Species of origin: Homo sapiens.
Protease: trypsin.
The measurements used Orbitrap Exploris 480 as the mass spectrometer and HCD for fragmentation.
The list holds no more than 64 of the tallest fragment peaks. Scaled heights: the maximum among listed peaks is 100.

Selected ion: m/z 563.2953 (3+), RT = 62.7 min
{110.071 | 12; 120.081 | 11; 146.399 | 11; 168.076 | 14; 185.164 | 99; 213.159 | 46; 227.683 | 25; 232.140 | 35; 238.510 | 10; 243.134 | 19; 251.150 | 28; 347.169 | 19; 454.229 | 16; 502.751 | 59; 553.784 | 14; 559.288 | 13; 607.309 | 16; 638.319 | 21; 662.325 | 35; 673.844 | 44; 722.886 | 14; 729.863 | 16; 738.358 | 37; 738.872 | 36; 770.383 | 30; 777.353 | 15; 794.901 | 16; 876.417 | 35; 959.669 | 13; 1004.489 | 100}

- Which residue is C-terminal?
  Arginine, R.

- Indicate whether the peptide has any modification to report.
  Yes, the peptide bears deamidation on N13.

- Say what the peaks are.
  1004.489 [y_8], 185.164 [a_2], 502.751 [y_8 2+], 213.159 [b_2], 673.844 [y_12 2+], 738.358 [y_13 2+], 232.140 [y_2], 770.383 [y_6], 638.319 [y_11 2+], 243.134 [int. LE], 347.169 [y_3], 729.863 [y_13-NH3 2+], 794.901 [y_14 2+], 454.229 [y_7 2+], 607.309 [y_5], 559.288 [y_9 2+], 110.071 [imm. H], 120.081 [imm. F]

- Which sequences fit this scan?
  VLEAGTLPHYFLN[Deamidated]GR
Posterior probability: 98%

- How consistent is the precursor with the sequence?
  m/z calculated: 563.2983. Resulting error: -5.3 ppm.

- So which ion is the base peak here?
  The ion observed at m/z 1004.489 is y_8. It represents the last 8 residues (PHYFLNGR), charge 1+.

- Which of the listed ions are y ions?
  y2, y3, y5, y6, y7, y8, y9, y11, y12, y13 and y14.

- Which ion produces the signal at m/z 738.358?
  The ion observed at m/z 738.358 is y_13 2+. It represents the last 13 residues (EAGTLPHYFLNGR), charge 2+.